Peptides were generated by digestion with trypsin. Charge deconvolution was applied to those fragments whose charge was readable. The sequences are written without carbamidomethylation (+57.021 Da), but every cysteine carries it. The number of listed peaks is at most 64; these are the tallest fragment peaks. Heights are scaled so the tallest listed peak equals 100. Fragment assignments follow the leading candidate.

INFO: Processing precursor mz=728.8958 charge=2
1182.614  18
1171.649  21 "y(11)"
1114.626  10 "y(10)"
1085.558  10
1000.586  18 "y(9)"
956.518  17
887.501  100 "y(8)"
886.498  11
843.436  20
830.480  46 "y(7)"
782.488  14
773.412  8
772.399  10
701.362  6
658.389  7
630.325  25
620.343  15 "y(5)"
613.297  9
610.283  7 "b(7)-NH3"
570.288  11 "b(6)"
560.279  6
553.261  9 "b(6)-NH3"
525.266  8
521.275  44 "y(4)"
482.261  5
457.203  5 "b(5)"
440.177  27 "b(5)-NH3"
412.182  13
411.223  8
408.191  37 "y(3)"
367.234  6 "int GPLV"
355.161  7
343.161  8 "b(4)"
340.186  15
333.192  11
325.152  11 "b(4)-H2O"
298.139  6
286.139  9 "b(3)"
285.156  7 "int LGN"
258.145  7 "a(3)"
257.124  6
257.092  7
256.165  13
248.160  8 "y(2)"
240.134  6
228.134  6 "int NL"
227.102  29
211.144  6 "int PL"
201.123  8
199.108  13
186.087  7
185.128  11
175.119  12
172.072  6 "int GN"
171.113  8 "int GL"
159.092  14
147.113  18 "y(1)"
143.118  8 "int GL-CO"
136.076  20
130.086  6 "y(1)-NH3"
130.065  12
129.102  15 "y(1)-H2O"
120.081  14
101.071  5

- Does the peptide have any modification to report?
  Negative.

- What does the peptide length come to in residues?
  Its length is 14 residues.

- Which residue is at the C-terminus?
  Lysine, symbol K.

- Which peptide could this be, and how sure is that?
  DGLGNLGPLVICTK
Certainty: secure